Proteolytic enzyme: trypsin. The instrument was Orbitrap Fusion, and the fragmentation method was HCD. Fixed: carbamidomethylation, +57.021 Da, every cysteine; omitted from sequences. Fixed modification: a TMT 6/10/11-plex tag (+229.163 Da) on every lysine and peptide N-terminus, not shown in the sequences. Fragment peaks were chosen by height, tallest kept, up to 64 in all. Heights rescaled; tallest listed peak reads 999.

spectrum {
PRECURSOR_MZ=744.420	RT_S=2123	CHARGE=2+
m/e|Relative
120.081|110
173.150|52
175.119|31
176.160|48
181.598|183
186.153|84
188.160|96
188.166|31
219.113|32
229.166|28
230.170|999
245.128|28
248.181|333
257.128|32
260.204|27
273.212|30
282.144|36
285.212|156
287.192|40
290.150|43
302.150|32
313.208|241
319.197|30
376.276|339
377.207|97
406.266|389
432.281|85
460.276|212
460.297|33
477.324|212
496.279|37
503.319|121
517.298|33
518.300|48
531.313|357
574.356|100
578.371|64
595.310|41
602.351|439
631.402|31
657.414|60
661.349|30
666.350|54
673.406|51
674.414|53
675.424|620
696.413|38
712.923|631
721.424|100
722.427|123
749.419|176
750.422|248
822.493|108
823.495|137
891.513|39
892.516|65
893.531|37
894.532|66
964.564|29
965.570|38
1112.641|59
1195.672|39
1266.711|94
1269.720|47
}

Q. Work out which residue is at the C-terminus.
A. Lysine (K).

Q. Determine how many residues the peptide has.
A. Residues: 9.

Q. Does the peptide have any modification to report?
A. Yes. What should be reported: oxidation on M1.

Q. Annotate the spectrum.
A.
376.28 → y1 +K
477.32 → y2 +T
578.37 → y3 +T
675.42 → y4 +P
822.49 → y5 +F
893.53 → y6 +A
964.56 → y7 +A
377.21 → b1 +M(+15.99)
595.31 → b3 +FA
666.35 → b4 +A
460.30 → y2-NH3
657.41 → y4-H2O
460.28 → b2-CH4SO
531.31 → b3-CH4SO
602.35 → b4-CH4SO
749.42 → b5-CH4SO
496.28 → a2
290.15 → FAA internal
120.08 → imm. F
230.17 → whole tag

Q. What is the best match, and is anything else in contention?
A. M(+15.99)FAAFPTTK
Conf.: very strong
Lower-ranked matches: none found

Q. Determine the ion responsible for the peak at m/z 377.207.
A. Identity of m/z 377.207: b1 - the first residue (M), charge 1+.